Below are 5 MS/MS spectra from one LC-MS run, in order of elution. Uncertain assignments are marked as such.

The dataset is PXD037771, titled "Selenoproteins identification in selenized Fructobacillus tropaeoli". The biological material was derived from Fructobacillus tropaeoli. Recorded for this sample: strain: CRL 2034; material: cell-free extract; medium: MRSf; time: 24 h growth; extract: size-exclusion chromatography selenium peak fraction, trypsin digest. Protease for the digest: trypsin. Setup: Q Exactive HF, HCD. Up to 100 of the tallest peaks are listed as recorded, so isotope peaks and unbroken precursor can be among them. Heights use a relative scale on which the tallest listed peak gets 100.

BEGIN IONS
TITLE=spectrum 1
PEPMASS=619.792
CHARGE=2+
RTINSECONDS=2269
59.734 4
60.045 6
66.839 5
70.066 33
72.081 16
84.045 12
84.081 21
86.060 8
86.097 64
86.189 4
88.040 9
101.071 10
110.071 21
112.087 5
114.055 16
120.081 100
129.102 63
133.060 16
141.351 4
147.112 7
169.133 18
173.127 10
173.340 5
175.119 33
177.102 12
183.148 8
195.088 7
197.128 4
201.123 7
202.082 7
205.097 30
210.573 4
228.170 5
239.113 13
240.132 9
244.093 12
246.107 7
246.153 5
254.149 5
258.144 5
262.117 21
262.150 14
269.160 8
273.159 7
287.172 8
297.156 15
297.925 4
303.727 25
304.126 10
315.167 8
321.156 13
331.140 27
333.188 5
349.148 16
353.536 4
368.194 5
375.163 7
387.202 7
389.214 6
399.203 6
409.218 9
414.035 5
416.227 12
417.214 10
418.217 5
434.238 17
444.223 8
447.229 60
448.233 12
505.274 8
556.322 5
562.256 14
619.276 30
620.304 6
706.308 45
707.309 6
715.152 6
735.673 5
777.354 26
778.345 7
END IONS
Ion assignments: imm S = 60.045, imm L/I = 86.097, imm R-NH3 = 112.087, imm F = 120.081, int SL-CO = 173.127, y_1 = 175.119, a_2 = 177.102, int SL = 201.123, int NS = 202.082, b_2 = 205.097, int GSL-H2O = 240.132, y_2 = 246.153, int GSL = 258.144, b_3 = 262.117, int GGSL = 315.167, a_4 = 321.156, b_4-H2O = 331.140, y_3 = 333.188, b_4 = 349.148, b_5-H2O = 444.223, y_4 = 447.229, y_4 isotope = 448.233, y_5 = 562.256, y_7 = 706.308, y_7 isotope = 707.309, y_8 = 777.354
Leading candidate: FGGSLASGN(+0.98)NSAR
Confidence in the match: 0.90
Also possible: FGGSLASGNN(+0.98)SAR 0.05
The peaks do not settle the modification site.
Calculated mass: 1237.5687 Da | Matched intensity: 48%

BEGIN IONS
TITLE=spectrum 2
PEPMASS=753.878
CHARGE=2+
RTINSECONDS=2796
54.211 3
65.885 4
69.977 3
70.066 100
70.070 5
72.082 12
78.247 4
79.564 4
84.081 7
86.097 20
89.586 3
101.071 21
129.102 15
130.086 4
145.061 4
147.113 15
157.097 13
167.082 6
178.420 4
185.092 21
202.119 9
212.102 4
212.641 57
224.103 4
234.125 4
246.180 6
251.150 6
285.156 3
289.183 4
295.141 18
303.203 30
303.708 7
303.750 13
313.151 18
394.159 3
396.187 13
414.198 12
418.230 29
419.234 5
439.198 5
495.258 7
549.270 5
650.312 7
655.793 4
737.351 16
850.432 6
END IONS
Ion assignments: imm P = 70.066, imm V = 72.082, imm K-NH3 = 84.081, imm L/I = 86.097, imm Q = 101.071, y_1-H2O = 129.102, y_1-NH3 = 130.086, b_2 = 145.061, y_1 = 147.113, int GV = 157.097, int SP-H2O = 167.082, int SP = 185.092, b_3-H2O = 224.103, y_2 = 246.180, int PSQ-H2O = 295.141, y_3 = 303.203, int PSQ = 313.151, int PSQT = 414.198, y_4 = 418.230, y_4 isotope = 419.234, b_5-H2O = 439.198, y_5 = 549.270, y_6 = 650.312, y_7 = 737.351, y_8 = 850.432
Leading candidate: GSPSQTVISTMN(+0.98)GVK
Confidence in the match: 0.99
Calculated mass: 1505.7396 Da | Matched intensity: 71%

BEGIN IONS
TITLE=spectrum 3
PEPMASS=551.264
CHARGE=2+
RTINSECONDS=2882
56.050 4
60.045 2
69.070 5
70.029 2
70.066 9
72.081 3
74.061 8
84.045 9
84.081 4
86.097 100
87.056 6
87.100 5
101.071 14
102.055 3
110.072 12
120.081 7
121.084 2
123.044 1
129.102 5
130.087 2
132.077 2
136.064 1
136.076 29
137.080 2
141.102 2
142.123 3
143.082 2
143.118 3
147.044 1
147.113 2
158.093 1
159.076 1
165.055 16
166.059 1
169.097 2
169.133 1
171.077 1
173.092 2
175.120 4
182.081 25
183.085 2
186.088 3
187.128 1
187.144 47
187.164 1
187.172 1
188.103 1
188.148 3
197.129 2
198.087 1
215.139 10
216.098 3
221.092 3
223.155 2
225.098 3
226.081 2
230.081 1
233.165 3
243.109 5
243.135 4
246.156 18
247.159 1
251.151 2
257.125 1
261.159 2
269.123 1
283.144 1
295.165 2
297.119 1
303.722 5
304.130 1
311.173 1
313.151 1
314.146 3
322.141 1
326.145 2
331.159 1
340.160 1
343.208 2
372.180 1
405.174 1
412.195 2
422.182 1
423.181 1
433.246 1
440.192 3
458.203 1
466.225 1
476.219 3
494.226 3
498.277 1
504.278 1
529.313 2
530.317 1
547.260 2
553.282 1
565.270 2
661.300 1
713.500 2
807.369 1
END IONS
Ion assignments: imm T = 74.061, imm Q-NH3 = 84.045, imm L/I = 86.097, imm N = 87.056, imm L/I isotope = 87.100, imm Q = 101.071, imm Y = 136.076, imm Y isotope = 137.080, y_1 = 182.081, y_1 isotope = 183.085, b_2 = 221.092, int AAN = 257.125, y_2 = 295.165, b_3-H2O = 304.130, int ANQ = 314.146, b_3 = 322.141, int GTTA = 331.159, b_4-H2O = 405.174, b_5-H2O = 476.219, b_5 = 494.226, b_6-H2O = 547.260, b_6 = 565.270, b_7-H2O = 661.300, b_8 = 807.369
Leading candidate: YGTTAANQIY
Confidence in the match: 0.65

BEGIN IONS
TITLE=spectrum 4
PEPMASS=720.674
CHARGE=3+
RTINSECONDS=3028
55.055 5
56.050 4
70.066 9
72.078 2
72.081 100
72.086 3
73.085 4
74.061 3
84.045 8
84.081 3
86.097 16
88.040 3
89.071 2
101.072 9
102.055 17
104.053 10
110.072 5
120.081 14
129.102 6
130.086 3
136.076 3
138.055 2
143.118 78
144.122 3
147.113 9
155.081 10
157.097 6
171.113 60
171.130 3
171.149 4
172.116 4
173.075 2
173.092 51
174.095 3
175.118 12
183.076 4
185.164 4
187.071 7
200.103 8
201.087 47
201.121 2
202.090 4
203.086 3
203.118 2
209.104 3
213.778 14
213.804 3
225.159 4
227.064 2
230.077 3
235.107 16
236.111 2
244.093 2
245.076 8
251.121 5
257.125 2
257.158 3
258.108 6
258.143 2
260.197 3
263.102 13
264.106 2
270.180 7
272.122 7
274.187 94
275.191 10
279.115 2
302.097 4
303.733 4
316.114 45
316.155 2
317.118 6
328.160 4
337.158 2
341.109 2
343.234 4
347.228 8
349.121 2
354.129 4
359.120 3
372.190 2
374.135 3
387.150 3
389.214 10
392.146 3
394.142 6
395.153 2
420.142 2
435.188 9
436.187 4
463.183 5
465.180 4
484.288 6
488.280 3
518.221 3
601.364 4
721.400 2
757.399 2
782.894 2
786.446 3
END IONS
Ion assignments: imm V = 72.081, imm V isotope = 73.085, imm E-H2O = 84.045, imm L/I = 86.097, imm D = 88.040, imm Q = 101.072, imm E = 102.055, imm M = 104.053, imm H = 110.072, imm F = 120.081, a_2 = 173.092, a_2 isotope = 174.095, y_1 = 175.118, b_2-H2O = 183.076, int AQ = 200.103, b_2 = 201.087, b_2 isotope = 202.090, int MA = 203.086, int ED-H2O = 227.064, int DF-CO = 235.107, int DF-CO isotope = 236.111, int EN = 244.093, int ED = 245.076, int FM-CO = 251.121, int QQ = 257.125, y_2-NH3 = 257.158, int DF = 263.102, int DF isotope = 264.106, y_2 = 274.187, y_2 isotope = 275.191, int FM = 279.115, b_3 = 316.114, b_3 isotope = 317.118, int AQQ = 328.160, y_3-NH3 = 372.190, int EDF-H2O = 374.135, y_3 = 389.214, int EDF = 392.146, int DFM = 394.142, a_4 = 435.188, a_4 isotope = 436.187, b_4 = 463.183, int DFMA = 465.180, y_4 = 488.280, y_5 = 601.364, y_14 2+ = 782.894, y_7 = 786.446
Leading candidate: AEDFMAQQAENHGQLVDVR with an M+2 precursor
Confidence in the match: 0.99
Calculated mass: 2156.9909 Da | Matched intensity: 63%

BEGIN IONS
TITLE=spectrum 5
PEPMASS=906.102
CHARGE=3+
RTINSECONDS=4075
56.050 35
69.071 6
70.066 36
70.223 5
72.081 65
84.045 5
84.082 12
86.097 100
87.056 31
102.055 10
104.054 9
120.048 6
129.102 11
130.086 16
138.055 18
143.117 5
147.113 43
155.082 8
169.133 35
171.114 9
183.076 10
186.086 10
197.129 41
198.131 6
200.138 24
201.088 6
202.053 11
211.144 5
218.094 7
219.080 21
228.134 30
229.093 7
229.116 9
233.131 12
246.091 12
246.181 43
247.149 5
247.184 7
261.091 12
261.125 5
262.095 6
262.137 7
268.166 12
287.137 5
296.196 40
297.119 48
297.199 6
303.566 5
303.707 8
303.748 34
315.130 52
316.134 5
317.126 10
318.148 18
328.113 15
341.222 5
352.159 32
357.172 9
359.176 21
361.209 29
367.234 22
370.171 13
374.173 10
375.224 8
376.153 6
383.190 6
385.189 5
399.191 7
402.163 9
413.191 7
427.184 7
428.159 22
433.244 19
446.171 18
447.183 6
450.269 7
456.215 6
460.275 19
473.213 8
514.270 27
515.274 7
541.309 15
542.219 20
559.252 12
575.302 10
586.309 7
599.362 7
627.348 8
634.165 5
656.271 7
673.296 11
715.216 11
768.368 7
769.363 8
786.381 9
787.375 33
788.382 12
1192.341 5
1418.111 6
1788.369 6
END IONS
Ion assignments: imm P = 70.066, imm V = 72.081, imm E-H2O = 84.045, imm K-NH3 = 84.082, imm L/I = 86.097, imm N = 87.056, a_1 = 102.055, imm M = 104.054, y_1-H2O = 129.102, y_1-NH3 = 130.086, int VA-CO = 143.117, y_1 = 147.113, int PV-CO = 169.133, int VA = 171.114, b_2-H2O = 183.076, int AN = 186.086, int PV = 197.129, int PV isotope = 198.131, int LN-CO = 200.138, b_2 = 201.088, int IP = 211.144, int NM-CO = 218.094, int AM(+15.99) = 219.080, int LN = 228.134, int ID = 229.116, int M(+15.99)I-CO = 233.131, int NM = 246.091, y_2 = 246.181, y_2 isotope = 247.184, int M(+15.99)I = 261.125, a_3 = 287.137, int PVV = 296.196, b_3-H2O = 297.119, int PVV isotope = 297.199, b_3 = 315.130, b_3 isotope = 316.134, int ANM = 317.126, int VAM(+15.99) = 318.148, int DPD = 328.113, int NML = 359.176, y_3 = 361.209, int PVVA = 367.234, int M(+15.99)ID = 376.153, y_7-H2O 2+ = 385.189, int DTNA = 402.163, int PDDV = 427.184, b_4-H2O = 428.159, b_4 = 446.171, y_4 = 460.275, int PVVAM(+15.99) = 514.270, int PVVAM(+15.99) isotope = 515.274, b_5 = 559.252, y_5 = 575.302, b_6-NH3 = 656.271, b_6 = 673.296, b_7-H2O = 768.368, b_7 = 786.381, y_7 = 787.375, y_7 isotope = 788.382
Leading candidate: EANMLNIPVVAM(+15.99)IDTNADPDDVDVK with an M+1 precursor
Confidence in the match: 0.98
Calculated mass: 2714.2779 Da | Matched intensity: 73%